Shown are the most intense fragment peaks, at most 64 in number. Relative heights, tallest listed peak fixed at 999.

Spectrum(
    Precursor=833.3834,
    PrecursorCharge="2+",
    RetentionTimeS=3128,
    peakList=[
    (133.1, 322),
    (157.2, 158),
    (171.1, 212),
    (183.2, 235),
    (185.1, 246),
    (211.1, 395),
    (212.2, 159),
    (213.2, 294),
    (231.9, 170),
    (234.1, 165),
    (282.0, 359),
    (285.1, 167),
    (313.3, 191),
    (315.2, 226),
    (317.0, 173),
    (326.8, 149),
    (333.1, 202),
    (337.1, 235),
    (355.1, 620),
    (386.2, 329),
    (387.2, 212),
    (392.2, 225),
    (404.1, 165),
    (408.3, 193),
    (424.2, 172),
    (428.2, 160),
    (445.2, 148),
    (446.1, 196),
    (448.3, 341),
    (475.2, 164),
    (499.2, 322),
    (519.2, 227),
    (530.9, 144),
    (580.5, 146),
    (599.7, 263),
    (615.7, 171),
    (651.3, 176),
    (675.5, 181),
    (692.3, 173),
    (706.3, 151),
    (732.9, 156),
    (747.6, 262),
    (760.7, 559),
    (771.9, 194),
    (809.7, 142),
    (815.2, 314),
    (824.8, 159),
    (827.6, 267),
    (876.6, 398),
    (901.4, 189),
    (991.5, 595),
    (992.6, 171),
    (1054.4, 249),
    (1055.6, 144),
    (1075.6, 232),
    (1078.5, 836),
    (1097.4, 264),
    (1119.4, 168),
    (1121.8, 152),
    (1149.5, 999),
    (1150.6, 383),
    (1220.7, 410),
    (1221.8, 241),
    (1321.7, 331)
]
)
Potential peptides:
* LAC[Carbamidomethyl]TAASDEDLAC[Carbamidomethyl]LR, probability 99%
Elemental formula: C66H112N20O26S2; Calculated monoisotopic mass: 1664.7498 Da; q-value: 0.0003; Neutral mass: 1664.752 Da; Residues the ladder does not order: L1-A2, D10-L11, C13-R15
Fragment matches:
ion	m/z
y3	448.3
y4	519.2
y6	747.6
y7	876.6
y8	991.5
y9	1078.5
y10	1149.5
y11	1220.7
y12	1321.7
b2	185.1
b4	446.1
b7	675.5
b4-18	428.2
b5-18	499.2
b9-18	901.4
a2 or y1-18	157.2
precursor-18^2	824.8
y8 M+1	992.6
y10 M+1	1150.6
y11 M+1	1221.8

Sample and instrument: Taxonomy: Methylorubrum extorquens PA1. Sample details: strain: PA1; material: bacterial cells. Proteolytic enzyme: trypsin. Spectra from Orbitrap Fusion, fragmentation method HCD. The fragment scans are low resolution (about ±0.5 m/z).